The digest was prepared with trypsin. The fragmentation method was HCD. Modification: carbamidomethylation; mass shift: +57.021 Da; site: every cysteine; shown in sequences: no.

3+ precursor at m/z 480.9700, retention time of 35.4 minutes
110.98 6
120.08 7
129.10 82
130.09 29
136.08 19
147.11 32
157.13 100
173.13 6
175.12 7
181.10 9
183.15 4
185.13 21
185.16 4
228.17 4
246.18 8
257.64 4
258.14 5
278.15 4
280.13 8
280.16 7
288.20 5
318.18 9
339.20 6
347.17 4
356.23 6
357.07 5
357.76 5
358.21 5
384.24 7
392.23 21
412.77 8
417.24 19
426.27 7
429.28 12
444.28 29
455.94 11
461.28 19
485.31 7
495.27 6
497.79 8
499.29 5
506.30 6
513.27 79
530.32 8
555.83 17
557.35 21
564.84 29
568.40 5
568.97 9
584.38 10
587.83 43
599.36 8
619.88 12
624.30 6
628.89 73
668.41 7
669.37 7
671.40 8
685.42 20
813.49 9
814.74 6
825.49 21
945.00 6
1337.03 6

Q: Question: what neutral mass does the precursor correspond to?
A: Subtract 1.00728 from the m/z and multiply the result by 3: 1439.888 Da.

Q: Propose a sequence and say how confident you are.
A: ALKTRISNLPTVK
Estimated probability: 90%

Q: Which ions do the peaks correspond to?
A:
129.10 y1-H2O
130.09 y1-NH3
147.11 y1
157.13 a2
185.13 b2
228.17 y2-H2O
246.18 y2
426.27 y4-H2O
444.28 y4
555.83 y10-H2O^2
564.84 y10^2
619.88 y11-H2O^2
628.89 y11^2
671.40 y6
685.42 y12^2

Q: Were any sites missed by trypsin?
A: Number missed: 2, directly after K3 and R5.

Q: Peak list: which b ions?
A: b2.

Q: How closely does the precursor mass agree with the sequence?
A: Calculation gives m/z 480.9681, hence an error of +4.0 ppm.

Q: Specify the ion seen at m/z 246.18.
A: mz=246.18; ion=y2; description=the last 2 residues (VK), charge 1+